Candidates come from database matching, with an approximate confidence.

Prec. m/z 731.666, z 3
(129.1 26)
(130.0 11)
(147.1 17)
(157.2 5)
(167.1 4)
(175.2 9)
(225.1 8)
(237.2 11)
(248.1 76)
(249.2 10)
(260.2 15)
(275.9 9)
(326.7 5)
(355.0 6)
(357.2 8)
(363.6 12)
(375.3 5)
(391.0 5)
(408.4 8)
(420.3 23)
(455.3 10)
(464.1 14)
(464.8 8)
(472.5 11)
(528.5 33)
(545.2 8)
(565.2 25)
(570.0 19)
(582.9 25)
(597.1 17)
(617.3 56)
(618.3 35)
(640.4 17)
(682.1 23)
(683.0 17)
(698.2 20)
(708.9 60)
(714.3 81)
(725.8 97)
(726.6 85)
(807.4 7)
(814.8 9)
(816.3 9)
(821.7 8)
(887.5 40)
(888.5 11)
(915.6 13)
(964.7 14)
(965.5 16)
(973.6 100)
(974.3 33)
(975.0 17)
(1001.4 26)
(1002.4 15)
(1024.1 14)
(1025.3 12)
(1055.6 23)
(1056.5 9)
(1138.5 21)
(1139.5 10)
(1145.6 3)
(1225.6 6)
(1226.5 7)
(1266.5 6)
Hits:
1. REAAHSFQQHSTFMDGDTK (near certain)
Calculated mass: 2191.9705 Da
Explained intensity: 50%
Backbone bonds with an ion: 11 of 18
Neutral mass: 2191.976 Da
Order not shown by the fragments: R1-A3, A4-H5, T12-D15, G16-D17
Ions assigned: 129.1 [a1+ or y1-H2O+], 147.1 [y1+], 248.1 [y2+], 326.7 [b6++], 357.2 [b3+], 420.3 [y4+], 464.1 [b8++], 528.5 [b9++], 565.2 [b5+], 570.0 [y10++], 597.1 [b10++], 640.4 [b11++], 698.2 [y12++], 725.8 [prec-H2O+++], 814.8 [y14++], 887.5 [b15++], 964.7 [b17-H2O++], 973.6 [b17++], 1001.4 [y9+], 1002.4 [y9+ isotope], 1024.1 [b18++], 1055.6 [b9+], 1056.5 [b9+ isotope], 1138.5 [y10+], 1139.5 [y10+ isotope], 1266.5 [y11+]

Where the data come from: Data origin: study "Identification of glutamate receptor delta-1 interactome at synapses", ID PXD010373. Sample species: Mus musculus. Recorded for this sample: strain: Swiss; material: brain synaptic membrane fraction; time: postnatal day 15; extract: immunoprecipitation, on-bead tryptic digest. Digested with trypsin. Fragmentation by HCD; spectra measured on Orbitrap Fusion Lumos. Low-resolution MS/MS; allow 0.5 m/z on fragment masses.